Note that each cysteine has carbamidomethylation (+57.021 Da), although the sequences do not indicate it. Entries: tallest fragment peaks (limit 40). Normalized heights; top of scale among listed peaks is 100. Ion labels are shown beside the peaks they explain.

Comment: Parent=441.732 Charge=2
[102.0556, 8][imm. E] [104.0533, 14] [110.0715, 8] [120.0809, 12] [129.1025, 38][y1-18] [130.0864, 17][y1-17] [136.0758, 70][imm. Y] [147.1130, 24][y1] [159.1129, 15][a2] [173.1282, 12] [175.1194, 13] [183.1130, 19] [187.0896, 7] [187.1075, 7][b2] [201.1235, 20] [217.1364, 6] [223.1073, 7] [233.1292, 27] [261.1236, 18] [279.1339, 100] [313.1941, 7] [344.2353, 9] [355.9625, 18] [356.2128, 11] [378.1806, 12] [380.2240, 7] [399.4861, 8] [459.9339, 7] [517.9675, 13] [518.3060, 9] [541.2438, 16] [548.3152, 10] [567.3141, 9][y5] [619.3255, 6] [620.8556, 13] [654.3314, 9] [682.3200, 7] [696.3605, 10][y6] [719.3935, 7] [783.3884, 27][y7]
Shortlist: {"VSESYGLK": "98%"}
Molecular formula: C39H63N9O14
Theoretical neutral mass: 881.4494 Da
Intensity explained: 34%
Measured neutral mass: 881.449 Da

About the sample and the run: The sample originates from Arabidopsis thaliana. The sample: material: anthers; time: flower stage 12-15; genotype: QQS overexpression (35S:QQS-Flag); extract: anti-FLAG immunoprecipitation. Proteolytic enzyme: trypsin. Instrument = LTQ; fragmentation = HCD.